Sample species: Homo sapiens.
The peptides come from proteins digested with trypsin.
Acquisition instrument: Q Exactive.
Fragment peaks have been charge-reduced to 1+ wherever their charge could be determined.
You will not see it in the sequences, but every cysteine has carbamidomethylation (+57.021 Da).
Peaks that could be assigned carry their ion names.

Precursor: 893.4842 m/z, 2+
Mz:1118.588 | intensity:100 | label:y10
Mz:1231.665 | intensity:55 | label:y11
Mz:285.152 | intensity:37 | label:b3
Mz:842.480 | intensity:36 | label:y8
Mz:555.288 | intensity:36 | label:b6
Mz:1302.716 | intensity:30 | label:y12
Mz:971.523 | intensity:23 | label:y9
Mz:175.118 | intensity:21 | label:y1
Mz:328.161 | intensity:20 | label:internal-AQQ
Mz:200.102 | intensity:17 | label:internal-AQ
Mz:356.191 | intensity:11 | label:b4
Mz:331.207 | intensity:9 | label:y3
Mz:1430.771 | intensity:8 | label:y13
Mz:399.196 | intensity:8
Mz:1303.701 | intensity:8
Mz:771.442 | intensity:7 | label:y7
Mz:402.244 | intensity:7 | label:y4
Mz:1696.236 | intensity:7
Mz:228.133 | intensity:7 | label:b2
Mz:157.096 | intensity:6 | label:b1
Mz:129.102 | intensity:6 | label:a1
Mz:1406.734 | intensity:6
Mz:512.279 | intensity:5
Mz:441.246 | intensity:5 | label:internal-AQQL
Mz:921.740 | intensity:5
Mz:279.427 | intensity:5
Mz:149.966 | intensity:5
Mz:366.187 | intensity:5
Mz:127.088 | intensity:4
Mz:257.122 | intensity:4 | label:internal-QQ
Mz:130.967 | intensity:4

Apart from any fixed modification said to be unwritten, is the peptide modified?
Yes. On the peptide: carbamylation on the N-terminus.

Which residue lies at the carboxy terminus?
The residue is arginine (R).

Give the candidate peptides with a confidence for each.
[Carbamyl]-LAGAQAIFEAQQLAGVR [strong]

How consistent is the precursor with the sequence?
Error +0.3 ppm vs. calculated m/z 893.4839.

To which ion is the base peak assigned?
m/z: 1118.588 | Ion: y10 | Description: the last 10 residues (FEAQQLAGVR), charge 1+

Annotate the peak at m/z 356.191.
What appears at m/z 356.191 is b4, namely the first 4 residues (LAGA), charge 1+.